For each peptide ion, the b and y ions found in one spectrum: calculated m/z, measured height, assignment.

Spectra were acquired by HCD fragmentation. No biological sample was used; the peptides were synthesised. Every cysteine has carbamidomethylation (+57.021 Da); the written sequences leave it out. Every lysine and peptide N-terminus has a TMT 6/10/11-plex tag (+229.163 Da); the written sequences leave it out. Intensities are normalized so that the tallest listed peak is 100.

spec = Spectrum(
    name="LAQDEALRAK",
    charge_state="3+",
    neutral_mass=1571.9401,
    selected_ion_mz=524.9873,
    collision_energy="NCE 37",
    peak_list=[
    (343.254, 17, "b1"),
    (376.276, 17, "y1"),
    (394.271, 43, "y5++"),
    (414.291, 13, "b2"),
    (447.313, 39, "y2"),
    (458.793, 100, "y6++"),
    (542.350, 13, "b3"),
    (563.825, 9, "b8++"),
    (580.335, 4, "y8++"),
    (615.854, 35, "y9++"),
    (657.377, 70, "b4"),
    (786.419, 26, "b5"),
    (857.457, 22, "b6")
]
)

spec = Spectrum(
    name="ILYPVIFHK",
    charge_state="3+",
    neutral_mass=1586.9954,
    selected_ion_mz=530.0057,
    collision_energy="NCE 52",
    peak_list=[
    (257.171, 14, "y2++"),
    (343.254, 79, "b1"),
    (376.276, 48, "y1"),
    (456.338, 100, "b2"),
    (513.335, 15, "y2"),
    (619.402, 49, "b3"),
    (660.403, 4, "y3"),
    (716.454, 2, "b4"),
    (815.523, 2, "b5")
]
)

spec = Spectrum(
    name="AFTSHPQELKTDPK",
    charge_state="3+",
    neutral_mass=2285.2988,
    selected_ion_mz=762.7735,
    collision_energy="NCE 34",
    peak_list=[
    (301.207, 9, "b1"),
    (376.276, 5, "y1"),
    (387.211, 2, "b5++"),
    (448.276, 6, "b2"),
    (473.328, 100, "y2"),
    (499.766, 2, "b7++"),
    (523.834, 2, "y5++"),
    (549.323, 7, "b3"),
    (564.288, 3, "b8++"),
    (580.376, 6, "y6++"),
    (588.355, 2, "y3"),
    (620.830, 1, "b9++"),
    (636.355, 14, "b4"),
    (644.897, 2, "y7++"),
    (689.403, 4, "y4"),
    (708.927, 1, "y8++"),
    (757.453, 33, "y9++"),
    (773.414, 17, "b5"),
    (799.459, 6, "b10++"),
    (825.983, 2, "y10++"),
    (849.983, 2, "b11++"),
    (869.499, 2, "y11++"),
    (907.496, 41, "b12++"),
    (920.022, 1, "y12++"),
    (993.557, 2, "y13++"),
    (998.526, 2, "b7"),
    (1046.661, 1, "y5"),
    (1127.568, 2, "b8"),
    (1288.788, 1, "y7"),
    (1513.899, 1, "y9")
]
)

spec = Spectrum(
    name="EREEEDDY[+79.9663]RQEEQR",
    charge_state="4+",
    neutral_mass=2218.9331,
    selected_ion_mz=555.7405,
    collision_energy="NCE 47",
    peak_list=[
    (175.119, 91, "y1"),
    (258.161, 12, "b2++"),
    (303.178, 67, "y2"),
    (359.213, 23, "b1"),
    (387.203, 24, "b4++"),
    (432.220, 29, "y3"),
    (451.724, 11, "b5++"),
    (509.238, 55, "b6++"),
    (544.730, 26, "y7++"),
    (561.263, 31, "y4"),
    (566.751, 100, "b7++"),
    (602.243, 12, "y8++"),
    (689.321, 26, "y5")
]
)

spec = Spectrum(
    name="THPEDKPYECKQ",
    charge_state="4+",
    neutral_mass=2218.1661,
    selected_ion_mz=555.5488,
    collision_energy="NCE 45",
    peak_list=[
    (147.076, 14, "y1"),
    (234.642, 8, "b2++"),
    (331.218, 79, "b1"),
    (347.690, 7, "b4++"),
    (389.557, 4, "b6+++"),
    (405.203, 15, "b5++"),
    (468.277, 100, "b2"),
    (504.334, 22, "y2"),
    (519.277, 5, "b9+++"),
    (583.832, 6, "b6++"),
    (630.326, 7, "y11+++"),
    (664.365, 29, "y3"),
    (705.894, 7, "y7++"),
    (763.408, 4, "y8++"),
    (793.408, 21, "y4"),
    (809.399, 18, "b5"),
    (956.471, 15, "y5"),
    (1053.524, 16, "y6")
]
)

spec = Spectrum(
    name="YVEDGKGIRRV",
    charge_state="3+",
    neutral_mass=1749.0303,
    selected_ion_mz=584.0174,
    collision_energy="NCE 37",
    peak_list=[
    (274.187, 10, "y2"),
    (393.234, 13, "b1"),
    (430.288, 2, "y3"),
    (492.302, 6, "b2"),
    (507.840, 100, "y7++"),
    (565.354, 16, "y8++"),
    (575.829, 6, "b6++"),
    (604.340, 10, "b7++"),
    (621.345, 15, "b3"),
    (629.875, 4, "y9++"),
    (660.882, 7, "b8++"),
    (679.409, 5, "y10++"),
    (736.371, 68, "b4"),
    (738.932, 24, "b9++")
]
)